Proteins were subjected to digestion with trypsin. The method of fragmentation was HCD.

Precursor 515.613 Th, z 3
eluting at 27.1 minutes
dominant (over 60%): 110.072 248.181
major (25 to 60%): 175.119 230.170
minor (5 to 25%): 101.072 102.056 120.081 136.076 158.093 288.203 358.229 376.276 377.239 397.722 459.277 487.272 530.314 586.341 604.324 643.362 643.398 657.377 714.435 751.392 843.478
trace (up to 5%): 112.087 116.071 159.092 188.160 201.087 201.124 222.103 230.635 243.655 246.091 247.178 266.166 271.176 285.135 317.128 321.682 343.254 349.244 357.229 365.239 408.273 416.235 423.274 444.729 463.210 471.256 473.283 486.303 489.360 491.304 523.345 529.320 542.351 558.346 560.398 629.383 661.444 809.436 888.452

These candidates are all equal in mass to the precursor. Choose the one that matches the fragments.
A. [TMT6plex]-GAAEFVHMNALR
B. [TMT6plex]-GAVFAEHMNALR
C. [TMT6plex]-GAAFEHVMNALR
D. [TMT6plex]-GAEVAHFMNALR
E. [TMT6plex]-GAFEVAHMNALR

[TMT6plex]-GAEVAHFMNALR, labeled D.

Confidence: 99%
Ion assignments: 175.119 y1+ +R; 288.203 y2+ +L; 473.283 y4+ +NA; 604.324 y5+ +M; 751.392 y6+ +F; 888.452 y7+ +H; 444.729 y7++; 358.229 b2+ +[TMT6plex]-GA; 487.272 b3+ +E; 586.341 b4+ +V; 657.377 b5+ +A; 397.722 b6++ +H; 471.256 b7++ +F; 158.093 y1-NH3+; 271.176 y2-NH3+; 459.277 a3+; 558.346 a4+; 629.383 a5+; 201.087 int AE; 246.091 int MN; 285.135 int HF; 317.128 int MNA; 102.056 immonium E; 110.072 immonium H; 112.087 immonium R-NH3; 120.081 immonium F; 230.170 tag ion
Probable co-eluting peptide: [TMT6plex]-DALNIETAIK[TMT6plex] (3+), giving 376.276 y1+; 416.235 b2+; 489.360 y2+; 529.320 b3+; 560.398 y3+; 643.362 b4+; 661.444 y4+